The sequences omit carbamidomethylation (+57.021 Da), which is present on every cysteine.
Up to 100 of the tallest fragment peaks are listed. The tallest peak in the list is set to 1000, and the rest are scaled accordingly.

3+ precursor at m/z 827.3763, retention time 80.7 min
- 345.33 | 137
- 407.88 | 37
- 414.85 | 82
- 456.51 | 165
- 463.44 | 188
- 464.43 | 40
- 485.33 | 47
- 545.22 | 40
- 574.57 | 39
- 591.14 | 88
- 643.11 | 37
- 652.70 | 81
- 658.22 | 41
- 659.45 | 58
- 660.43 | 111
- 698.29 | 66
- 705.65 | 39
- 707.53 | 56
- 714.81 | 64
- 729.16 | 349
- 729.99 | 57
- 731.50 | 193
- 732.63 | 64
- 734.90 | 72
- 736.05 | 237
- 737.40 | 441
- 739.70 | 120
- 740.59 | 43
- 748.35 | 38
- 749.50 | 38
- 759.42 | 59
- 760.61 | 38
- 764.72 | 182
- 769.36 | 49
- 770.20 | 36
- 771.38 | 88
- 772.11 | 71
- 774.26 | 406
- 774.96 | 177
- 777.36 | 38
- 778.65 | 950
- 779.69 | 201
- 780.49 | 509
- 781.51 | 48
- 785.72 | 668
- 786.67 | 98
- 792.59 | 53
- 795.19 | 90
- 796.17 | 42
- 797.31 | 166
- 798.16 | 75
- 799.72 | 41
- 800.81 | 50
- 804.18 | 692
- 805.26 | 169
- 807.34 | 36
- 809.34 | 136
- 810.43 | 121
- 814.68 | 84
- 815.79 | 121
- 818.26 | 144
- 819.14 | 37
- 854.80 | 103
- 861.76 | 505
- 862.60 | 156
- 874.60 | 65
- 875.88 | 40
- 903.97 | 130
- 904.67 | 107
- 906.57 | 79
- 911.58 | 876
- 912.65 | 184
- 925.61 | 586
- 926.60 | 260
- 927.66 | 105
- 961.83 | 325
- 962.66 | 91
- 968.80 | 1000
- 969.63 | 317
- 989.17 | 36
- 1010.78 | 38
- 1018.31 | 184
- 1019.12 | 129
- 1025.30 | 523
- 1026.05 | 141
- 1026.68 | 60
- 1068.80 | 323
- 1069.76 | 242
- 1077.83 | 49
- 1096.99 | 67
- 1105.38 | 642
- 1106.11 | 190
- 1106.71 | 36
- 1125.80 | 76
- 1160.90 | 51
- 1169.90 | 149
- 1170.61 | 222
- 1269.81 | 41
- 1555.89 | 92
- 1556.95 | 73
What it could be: no reliable match
Neutral mass: 2479.107 Da

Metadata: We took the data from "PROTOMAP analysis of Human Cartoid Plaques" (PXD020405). The sample analysed here came from Homo sapiens. Sample conditions: material: carotid atherosclerotic plaque tissue; clinical group: carotid atherosclerosis; method: SDS-PAGE in-gel tryptic digest, label-free LC-MS/MS; fraction: gel band 2. The proteins had been digested by trypsin. The technique used to fragment the peptides was CID. Fragment masses are of low resolution, good to about 0.5 m/z.